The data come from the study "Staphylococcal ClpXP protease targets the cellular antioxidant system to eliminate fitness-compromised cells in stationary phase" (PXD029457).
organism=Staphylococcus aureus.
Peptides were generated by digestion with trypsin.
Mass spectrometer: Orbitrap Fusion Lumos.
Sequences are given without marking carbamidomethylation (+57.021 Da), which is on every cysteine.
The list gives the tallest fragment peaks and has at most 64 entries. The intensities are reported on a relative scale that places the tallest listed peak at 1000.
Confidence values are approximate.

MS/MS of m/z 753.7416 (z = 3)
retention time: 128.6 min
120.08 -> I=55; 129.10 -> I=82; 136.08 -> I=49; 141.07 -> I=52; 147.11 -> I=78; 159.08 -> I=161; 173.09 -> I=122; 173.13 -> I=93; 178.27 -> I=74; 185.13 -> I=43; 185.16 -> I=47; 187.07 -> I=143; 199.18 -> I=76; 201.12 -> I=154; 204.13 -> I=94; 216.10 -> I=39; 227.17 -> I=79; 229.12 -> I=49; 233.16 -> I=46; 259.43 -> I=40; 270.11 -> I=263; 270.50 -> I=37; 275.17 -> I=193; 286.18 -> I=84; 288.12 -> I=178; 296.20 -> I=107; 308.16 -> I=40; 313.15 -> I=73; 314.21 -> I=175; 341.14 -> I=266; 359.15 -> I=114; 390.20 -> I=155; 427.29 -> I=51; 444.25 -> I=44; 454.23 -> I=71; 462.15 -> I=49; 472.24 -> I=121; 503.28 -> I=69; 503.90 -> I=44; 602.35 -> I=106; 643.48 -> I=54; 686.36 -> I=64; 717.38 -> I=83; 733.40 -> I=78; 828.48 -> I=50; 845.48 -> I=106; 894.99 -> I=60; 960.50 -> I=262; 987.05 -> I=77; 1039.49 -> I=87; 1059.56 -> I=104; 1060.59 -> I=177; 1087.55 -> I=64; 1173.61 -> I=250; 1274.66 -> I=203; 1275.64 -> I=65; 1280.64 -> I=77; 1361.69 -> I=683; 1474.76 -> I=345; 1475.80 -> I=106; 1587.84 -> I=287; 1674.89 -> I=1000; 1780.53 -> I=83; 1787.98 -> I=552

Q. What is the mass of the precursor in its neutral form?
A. Using (m/z − 1.00728) × 3, the mass is 2258.203 Da.

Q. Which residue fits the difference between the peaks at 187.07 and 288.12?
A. Observed difference: 101.05. Matching residue: threonine (T). Residue mass: 101.05.

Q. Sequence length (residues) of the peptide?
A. 22 residues in total.

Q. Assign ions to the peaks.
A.
y1 147.11
y2 204.13
y3 275.17
y4 390.20
y5 503.28
y6 602.35
y7 717.38
y8 845.48
y9 960.50
y10 1059.56
y11 1173.61
y12 1274.66
y13 1361.69
y14 1474.76
y15 1587.84
y16 1674.89
y17 1787.98
b2 187.07
b3 288.12
b4 359.15
b5 472.24
y1-18 129.10
b3-18 270.11
b4-18 341.14
b5-18 454.23
a2 159.08
int(AT) 173.09
int(IS-28) 173.13
int(AL) 185.13
int(LI-28) 199.18
int(IS) 201.12
int(TN) 216.10
int(LI) 227.17
int(ID) 229.12
int(TAL) 286.18
int(LIS-18) 296.20
int(LIS) 314.21

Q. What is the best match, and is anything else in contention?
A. DATALISLLSTNVDKDVIDAGK - very high, 99%

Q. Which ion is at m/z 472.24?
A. m/z 472.24 is due to b5, that is, the first 5 residues (DATAL), charge 1+.

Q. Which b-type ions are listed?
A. b2, b3, b4 and b5.